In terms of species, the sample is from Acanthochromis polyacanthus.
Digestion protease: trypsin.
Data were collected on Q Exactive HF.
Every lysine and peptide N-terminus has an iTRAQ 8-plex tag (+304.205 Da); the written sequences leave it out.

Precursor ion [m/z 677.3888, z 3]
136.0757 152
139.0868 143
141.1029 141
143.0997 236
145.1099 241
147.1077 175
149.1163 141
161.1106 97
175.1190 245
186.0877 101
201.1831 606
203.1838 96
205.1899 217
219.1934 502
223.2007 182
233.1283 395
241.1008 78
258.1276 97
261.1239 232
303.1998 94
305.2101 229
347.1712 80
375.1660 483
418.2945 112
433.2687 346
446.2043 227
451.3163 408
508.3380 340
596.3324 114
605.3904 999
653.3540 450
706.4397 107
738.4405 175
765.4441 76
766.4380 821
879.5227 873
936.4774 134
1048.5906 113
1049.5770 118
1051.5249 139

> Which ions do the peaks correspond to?
Imm-Y 136.08
int(NA) 186.09
int(PY-28) 233.13
int(PY) 261.12
y(3)(2+) 303.20
intact tag 305.21
int(PYN) 375.17
b(1) 433.27
int(PYNA) 446.20
y(1) 451.32
y(2) 508.34
b(2) 596.33
y(3) 605.39
b(3) 653.35
y(4) 706.44
a(4) 738.44
b(4) 766.44
b(5) 879.52

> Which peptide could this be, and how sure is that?
QYGIIPYNATPGK (99%)

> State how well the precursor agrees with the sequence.
Theoretical m/z 677.3892; mass error -0.6 ppm.